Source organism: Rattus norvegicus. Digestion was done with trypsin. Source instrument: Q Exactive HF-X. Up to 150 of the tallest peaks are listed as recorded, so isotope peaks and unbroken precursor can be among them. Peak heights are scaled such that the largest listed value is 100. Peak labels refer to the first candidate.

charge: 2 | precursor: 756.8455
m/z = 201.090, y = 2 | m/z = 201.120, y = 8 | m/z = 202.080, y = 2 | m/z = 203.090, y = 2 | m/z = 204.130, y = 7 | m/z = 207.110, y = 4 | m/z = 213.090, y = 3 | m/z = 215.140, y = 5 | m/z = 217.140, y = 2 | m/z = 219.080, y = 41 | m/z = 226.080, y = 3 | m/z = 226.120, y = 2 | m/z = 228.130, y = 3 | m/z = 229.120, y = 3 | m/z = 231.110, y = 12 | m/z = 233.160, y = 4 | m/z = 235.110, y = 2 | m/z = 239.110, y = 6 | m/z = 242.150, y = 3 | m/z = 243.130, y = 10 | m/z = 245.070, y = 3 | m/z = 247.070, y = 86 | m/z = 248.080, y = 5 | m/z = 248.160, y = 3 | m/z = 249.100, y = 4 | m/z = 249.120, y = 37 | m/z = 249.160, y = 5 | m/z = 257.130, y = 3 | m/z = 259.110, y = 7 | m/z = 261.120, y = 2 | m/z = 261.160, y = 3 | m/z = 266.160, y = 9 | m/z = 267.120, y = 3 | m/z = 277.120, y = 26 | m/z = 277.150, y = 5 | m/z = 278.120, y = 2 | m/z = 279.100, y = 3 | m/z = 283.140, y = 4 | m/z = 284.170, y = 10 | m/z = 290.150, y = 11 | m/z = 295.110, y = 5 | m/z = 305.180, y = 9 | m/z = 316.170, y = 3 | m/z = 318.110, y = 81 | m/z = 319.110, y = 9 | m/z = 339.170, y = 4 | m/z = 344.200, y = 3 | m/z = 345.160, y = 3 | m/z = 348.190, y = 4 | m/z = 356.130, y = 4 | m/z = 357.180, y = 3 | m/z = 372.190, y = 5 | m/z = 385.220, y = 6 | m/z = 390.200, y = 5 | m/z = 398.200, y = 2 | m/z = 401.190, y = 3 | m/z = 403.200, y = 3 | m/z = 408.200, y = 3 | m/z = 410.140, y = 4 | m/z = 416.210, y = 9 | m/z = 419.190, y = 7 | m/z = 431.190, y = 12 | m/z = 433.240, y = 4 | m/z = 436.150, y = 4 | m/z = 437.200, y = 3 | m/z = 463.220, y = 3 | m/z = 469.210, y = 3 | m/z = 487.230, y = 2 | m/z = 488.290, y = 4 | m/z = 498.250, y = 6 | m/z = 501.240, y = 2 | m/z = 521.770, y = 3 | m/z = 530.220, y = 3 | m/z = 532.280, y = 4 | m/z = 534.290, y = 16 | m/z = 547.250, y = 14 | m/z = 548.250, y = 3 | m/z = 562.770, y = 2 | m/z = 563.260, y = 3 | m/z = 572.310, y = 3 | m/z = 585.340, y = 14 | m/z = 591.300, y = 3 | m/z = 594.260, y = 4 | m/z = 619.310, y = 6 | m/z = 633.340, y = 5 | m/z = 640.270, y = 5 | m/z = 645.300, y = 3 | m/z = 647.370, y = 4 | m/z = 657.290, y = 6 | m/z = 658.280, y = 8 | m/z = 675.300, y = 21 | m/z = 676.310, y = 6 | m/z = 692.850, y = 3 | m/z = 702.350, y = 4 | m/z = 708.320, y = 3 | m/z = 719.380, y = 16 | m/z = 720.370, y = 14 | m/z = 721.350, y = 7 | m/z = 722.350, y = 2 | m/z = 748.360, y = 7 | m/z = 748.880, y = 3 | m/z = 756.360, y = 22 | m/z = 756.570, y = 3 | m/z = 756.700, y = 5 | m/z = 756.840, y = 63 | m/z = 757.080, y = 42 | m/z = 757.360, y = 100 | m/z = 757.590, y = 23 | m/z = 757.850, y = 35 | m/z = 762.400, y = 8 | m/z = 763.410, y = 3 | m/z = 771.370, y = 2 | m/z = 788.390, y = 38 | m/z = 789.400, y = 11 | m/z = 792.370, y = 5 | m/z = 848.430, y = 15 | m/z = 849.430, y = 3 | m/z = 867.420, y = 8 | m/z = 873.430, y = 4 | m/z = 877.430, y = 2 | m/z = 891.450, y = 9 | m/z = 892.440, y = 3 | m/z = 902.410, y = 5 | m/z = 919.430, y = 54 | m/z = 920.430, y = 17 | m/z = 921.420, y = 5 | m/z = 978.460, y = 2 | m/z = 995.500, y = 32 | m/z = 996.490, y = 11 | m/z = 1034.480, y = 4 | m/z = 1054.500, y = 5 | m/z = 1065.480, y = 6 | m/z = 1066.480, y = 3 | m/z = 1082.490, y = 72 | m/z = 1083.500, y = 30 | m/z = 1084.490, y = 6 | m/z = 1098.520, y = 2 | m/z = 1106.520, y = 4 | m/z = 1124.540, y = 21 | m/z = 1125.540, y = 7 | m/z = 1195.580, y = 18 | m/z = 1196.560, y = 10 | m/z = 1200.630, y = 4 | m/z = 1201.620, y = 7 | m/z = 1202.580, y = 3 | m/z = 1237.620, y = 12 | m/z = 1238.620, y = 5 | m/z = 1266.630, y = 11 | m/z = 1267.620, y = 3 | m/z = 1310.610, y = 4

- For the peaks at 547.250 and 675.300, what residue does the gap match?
  Gap of 128.050 observed, consistent with residue mass 128.059 for glutamine (Q).

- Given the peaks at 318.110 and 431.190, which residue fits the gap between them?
  Observed 113.080, residue mass 113.084, matched to leucine or isoleucine (L/I).

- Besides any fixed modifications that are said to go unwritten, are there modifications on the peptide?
  None.

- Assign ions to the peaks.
  a2: 219.080
LQ internal: 242.150
b2: 247.070
y2: 290.150
YM internal: 295.110
MAL internal: 316.170
b3: 318.110
b3 M+1: 319.110
ALY internal: 348.190
a4: 403.200
y3: 419.190
b4: 431.190
y4-NH3: 530.220
y4: 547.250
y4 M+1: 548.250
b5: 594.260
y5-H2O: 657.290
y5-NH3: 658.280
y5: 675.300
precursor(2+): 756.840
y6-NH3: 771.370
y6: 788.390
y6 M+1: 789.400
y7-NH3: 902.410
y7: 919.430
y7 M+1: 920.430
y8-NH3: 1065.480
y8-NH3 M+1: 1066.480
y8: 1082.490
y8 M+1: 1083.500
y9: 1195.580
y10: 1266.630

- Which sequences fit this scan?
  DMALYMLQQEDR
Confidence in the match: 0.99
Other possibilities: -

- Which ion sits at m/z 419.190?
  Peak m/z 419.190 -> y3: the last 3 residues (EDR), charge 1+.

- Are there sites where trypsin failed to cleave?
  There are none.

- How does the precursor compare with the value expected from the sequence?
  With a calculated m/z of 756.8447, the error comes to +1.1 ppm.